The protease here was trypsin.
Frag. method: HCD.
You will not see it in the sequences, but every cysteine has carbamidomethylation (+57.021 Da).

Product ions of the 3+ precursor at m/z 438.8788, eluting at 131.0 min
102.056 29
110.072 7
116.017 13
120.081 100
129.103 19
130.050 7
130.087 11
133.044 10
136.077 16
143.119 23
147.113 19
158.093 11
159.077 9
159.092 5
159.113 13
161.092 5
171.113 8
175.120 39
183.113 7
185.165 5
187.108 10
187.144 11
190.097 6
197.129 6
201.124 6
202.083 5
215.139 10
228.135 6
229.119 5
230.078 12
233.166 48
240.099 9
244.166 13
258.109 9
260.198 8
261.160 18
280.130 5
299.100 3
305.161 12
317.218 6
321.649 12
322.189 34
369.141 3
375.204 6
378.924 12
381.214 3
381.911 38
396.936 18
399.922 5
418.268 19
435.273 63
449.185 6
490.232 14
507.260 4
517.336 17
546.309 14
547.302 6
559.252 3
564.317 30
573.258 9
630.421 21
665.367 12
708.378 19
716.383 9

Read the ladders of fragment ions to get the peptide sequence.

Since the precursor at m/z 438.8788 has charge 3+, its neutral mass is 1313.615 Da.

y series, C-terminal end first, starting from the mass of water plus a proton (19.018):
y1 175.120: +156.102 = R
y2 322.189: +147.069 = F
y3 435.273: +113.084 = L/I
y4 564.317: +129.044 = E
y5 665.367: +101.050 = T
From the final y ion to the whole peptide (MH+): 649.25 = a gap, left open

b fragments, read from the N-terminus, starting with one proton (1.007):
b2 261.160: +260.153 = a gap that could be F + L/I
b3 375.204: +114.044 = N
b4 490.232: +115.028 = D

From b 490.232, y 665.367 and the neutral mass: 160.03 = C(+57.02)

Putting the steps together: (260.153 Da)NDCTELFR. This is not a full sequence. Any L could be I.

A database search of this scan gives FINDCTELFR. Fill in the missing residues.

260.153: FI, 260.152 by calculation
Peptide mass: 1313.607 Da (calculated).

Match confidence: firm
What each peak is:
mz,ion
102.06,E immonium
120.08,F immonium
133.04,C(cam) immonium
158.09,y1-NH3
175.12,y1
202.08,int. ND-CO
228.14,int. IN
230.08,int. ND
233.17,a2
261.16,b2
305.16,y2-NH3
322.19,y2
375.20,b3
435.27,y3
490.23,b4
546.31,y4-H2O
564.32,y4
665.37,y5